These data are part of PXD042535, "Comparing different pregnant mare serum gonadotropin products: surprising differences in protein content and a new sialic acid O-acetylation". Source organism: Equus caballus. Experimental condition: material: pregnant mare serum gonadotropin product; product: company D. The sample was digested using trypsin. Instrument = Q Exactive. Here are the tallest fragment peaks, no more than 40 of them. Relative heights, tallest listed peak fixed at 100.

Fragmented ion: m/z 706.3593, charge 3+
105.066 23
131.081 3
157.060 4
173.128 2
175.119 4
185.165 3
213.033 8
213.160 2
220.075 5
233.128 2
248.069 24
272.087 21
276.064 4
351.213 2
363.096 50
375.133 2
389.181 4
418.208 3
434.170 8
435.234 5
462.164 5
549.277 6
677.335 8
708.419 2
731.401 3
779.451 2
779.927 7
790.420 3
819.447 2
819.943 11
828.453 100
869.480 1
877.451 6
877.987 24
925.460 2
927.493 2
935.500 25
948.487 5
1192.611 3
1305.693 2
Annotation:
175.12  y1
220.08  a2
248.07  b2
276.06  int(C(cam)D)
351.21  int(PPR)
363.10  b3
375.13  int(C(cam)DV)
418.21  y3-NH3
434.17  a4
435.23  y3
462.16  b4
549.28  y4
677.34  y5
708.42  int(PPRLPF)
731.40  y12²⁺
779.93  y13²⁺
790.42  y6
819.45  y14-H2O²⁺
819.94  y14-NH3²⁺
828.45  y14²⁺
869.48  y15-NH3²⁺
877.45  y7
877.99  y15²⁺
925.46  b8
935.50  y16²⁺
948.49  y8
1192.61  y10
1305.69  y11
Candidate: SC(cam)DVPPRLPFASLQNPYR
P(correct): 0.99
Mods: carbamidomethylation on C2 | Chemical formula: C94H145N27O27S | Bond coverage: 14 of 17 | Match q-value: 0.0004